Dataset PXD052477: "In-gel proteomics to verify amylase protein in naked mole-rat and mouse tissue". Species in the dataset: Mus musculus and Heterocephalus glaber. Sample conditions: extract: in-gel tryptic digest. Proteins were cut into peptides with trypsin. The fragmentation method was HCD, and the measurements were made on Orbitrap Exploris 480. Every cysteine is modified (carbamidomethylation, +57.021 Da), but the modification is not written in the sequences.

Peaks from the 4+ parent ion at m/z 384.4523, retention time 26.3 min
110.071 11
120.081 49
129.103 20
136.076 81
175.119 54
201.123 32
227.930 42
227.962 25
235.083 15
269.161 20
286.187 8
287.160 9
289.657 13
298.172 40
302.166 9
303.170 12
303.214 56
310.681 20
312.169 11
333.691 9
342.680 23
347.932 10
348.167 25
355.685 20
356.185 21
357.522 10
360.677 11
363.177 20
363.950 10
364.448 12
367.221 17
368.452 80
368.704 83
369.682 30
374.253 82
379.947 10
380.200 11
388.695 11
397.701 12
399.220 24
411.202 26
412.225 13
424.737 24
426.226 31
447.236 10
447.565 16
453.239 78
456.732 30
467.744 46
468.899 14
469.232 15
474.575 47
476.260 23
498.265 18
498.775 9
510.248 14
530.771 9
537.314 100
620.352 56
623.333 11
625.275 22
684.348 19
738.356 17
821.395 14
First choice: LD[Dehydrated]HKFDLM[Oxidation]YAKR
Estimated probability: 0.85
Lower-ranked matches: n/a
Modified residues: dehydration on D2 and oxidation on M8; Formula: C70H107N19O18S; Precursor error: +2.5 ppm; Cleavages seen: 10 of 11; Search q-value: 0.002; Observed mass: 1533.780 Da; Residues whose order the peaks leave open: D2-H3
Fragment matches: 110.07: imm. H, 120.08: imm. F, 136.08: imm. Y, 175.12: y_1, 235.08: internal D[Dehydrated]H, 269.16: y_4(2+), 286.19: y_2-NH3, 303.21: y_2, 310.68: y_5-CH4SO(2+), 312.17: b_5(2+), 342.68: y_5(2+), 348.17: b_3, 360.68: b_6-H2O(2+), 363.18: internal D[Dehydrated]HK, 367.22: y_6-CH4SO(2+), 368.45: parent-CH4SO(4+), 368.70: parent-CH4SO(4+) M+1, 369.68: b_6(2+), 374.25: y_3, 379.95: parent-H2O(4+), 380.20: parent-NH3(4+), 399.22: y_6(2+), 424.74: y_7-CH4SO(2+), 426.23: b_7(2+), 456.73: y_7(2+), 474.58: y_11(3+), 476.26: b_4, 510.25: internal D[Dehydrated]HKF, 537.31: y_4, 620.35: y_5-CH4SO, 623.33: b_5, 684.35: y_5, 738.36: b_6